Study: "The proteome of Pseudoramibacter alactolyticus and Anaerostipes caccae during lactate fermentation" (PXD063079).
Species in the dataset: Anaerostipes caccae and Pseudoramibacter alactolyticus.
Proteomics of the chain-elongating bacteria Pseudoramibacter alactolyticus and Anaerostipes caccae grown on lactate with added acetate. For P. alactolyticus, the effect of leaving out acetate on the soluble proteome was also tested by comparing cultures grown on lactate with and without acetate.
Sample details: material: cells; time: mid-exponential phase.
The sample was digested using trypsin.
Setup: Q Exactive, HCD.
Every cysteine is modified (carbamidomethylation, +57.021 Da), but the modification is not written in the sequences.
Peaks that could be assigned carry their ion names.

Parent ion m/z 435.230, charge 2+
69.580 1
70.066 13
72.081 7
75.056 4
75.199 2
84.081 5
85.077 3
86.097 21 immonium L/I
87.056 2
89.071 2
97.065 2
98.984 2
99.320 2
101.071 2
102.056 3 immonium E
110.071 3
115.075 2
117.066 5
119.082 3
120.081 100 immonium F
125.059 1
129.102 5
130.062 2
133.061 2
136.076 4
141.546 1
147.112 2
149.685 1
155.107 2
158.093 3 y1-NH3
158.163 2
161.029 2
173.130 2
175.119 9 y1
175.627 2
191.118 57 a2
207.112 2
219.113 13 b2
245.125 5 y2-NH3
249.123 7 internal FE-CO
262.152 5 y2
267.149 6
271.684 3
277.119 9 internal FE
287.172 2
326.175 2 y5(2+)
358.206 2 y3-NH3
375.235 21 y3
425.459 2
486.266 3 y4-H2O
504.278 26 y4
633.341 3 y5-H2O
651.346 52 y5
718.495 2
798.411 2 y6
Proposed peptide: AFFELSR (prob. 99%)
Chemical formula: C41H60N10O11; Share of listed intensity explained: 77%; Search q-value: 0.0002; Taxon: Anaerostipes caccae; Neutral mass: 868.445 Da